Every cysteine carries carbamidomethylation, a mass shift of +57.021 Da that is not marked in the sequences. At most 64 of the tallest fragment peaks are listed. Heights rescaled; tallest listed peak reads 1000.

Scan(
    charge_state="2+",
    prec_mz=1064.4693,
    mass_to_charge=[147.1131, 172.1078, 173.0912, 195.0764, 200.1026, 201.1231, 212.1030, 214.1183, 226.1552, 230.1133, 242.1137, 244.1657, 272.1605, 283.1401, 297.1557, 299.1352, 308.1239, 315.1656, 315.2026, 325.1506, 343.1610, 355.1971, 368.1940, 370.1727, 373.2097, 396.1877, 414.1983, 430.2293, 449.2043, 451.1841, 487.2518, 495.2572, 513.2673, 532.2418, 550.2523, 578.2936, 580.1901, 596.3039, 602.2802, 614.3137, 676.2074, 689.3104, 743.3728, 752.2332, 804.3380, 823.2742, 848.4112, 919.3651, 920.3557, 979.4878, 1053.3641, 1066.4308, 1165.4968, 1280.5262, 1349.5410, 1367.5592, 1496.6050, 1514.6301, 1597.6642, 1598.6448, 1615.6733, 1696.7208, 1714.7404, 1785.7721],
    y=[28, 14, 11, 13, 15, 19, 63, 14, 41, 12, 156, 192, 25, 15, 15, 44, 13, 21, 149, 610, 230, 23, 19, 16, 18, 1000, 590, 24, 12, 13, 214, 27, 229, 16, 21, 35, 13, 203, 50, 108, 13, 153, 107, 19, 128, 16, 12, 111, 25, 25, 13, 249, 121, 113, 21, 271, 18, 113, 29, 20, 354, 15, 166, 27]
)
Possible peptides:
* [Acetyl]-AQTAVTFSDVFDDSDGDAPK (prob. 99%)
Chemical formula: C91H134N22O37; Calculated mass: 2126.9280 Da; Precursor error: -1.9 ppm; Bonds covered: 18 of 19; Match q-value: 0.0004; Precursor neutral mass: 2126.924 Da; Order not shown by the fragments: A1-Q2
Matched peaks: 147.1131 y1, 173.0912 internal TA, 201.1231 internal VT, 212.1030 internal QT-H2O, 214.1183 a2, 226.1552 y2-H2O, 230.1133 internal QT, 242.1137 b2, 244.1657 y2, 272.1605 internal TAV, 315.1656 a3, 315.2026 y3, 325.1506 b3-H2O, 343.1610 b3, 373.2097 internal TAVT, 396.1877 b4-H2O, 414.1983 b4, 430.2293 y4, 449.2043 internal FSDV, 451.1841 internal TFSD, 487.2518 y5, 495.2572 b5-H2O, 513.2673 b5, 596.3039 b6-H2O, 602.2802 y6, 614.3137 b6, 689.3104 y7, 743.3728 b7-H2O, 804.3380 y8, 848.4112 b8, 919.3651 y9, 1066.4308 y10, 1165.4968 y11, 1280.5262 y12, 1349.5410 y13-H2O, 1367.5592 y13, 1496.6050 y14-H2O, 1514.6301 y14, 1597.6642 y15-H2O, 1598.6448 y15-NH3, 1615.6733 y15, 1696.7208 y16-H2O, 1714.7404 y16, 1785.7721 y17

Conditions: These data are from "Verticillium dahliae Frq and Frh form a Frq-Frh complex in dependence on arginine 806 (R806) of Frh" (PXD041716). Sampled organism(s): Verticillium dahliae JR2. Conditions of this sample: strain: JR2; material: mycelium; medium: simulated xylem medium; time: 2 days; extract: GFP pull-down eluate. Enzyme used for proteolysis: trypsin. The experiment used Q Exactive HF as its mass spectrometer. Processing: isotope clusters collapsed and converted to charge 1; other peaks left as measured.